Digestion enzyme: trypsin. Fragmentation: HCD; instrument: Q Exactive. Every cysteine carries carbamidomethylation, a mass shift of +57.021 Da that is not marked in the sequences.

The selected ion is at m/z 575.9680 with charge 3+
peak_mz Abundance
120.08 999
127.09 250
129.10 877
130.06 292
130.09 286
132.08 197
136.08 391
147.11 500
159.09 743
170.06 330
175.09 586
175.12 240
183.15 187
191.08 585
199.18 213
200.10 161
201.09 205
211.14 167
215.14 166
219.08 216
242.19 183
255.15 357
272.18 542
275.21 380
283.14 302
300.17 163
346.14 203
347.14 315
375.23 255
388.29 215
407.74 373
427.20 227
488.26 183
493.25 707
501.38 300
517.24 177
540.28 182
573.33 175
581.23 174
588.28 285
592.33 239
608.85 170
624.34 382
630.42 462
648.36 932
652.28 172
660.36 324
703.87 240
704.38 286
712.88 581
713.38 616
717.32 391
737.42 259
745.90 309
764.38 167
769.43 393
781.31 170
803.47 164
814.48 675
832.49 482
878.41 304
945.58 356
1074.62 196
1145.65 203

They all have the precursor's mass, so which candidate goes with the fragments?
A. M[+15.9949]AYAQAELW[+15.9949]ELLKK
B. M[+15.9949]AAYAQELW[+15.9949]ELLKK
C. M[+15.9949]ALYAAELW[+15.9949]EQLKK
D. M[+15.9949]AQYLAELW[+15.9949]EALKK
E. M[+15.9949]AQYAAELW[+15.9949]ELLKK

Answer: E
Match counts for b and y ions: 14 for A, 11 for B, 4 for C, 6 for D and 16 for E.

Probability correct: 90%
Peak assignments:
y1-H2O+ 129.10
immonium W 159.09
y6-H2O+ 814.48
a2+ 191.08
y1+ 147.11
y6+ 832.49
y5+ 630.42
b7-CH4SO+ 717.32
immonium Y 136.08
y2+ 275.21
y6-H2O++ 407.74
y7+ 945.58
b3+ 347.14
y12-NH3++ 745.90
b3-CH4SO+ 283.14
y4+ 501.38
y1-NH3+ 130.09
b6-CH4SO+ 588.28
b2+ 219.08
y3+ 388.29
y9+ 1145.65
y8+ 1074.62
b5-CH4SO+ 517.24
y9++ 573.33
b5+ 581.23
b6+ 652.28
b7+ 781.31
y10++ 608.85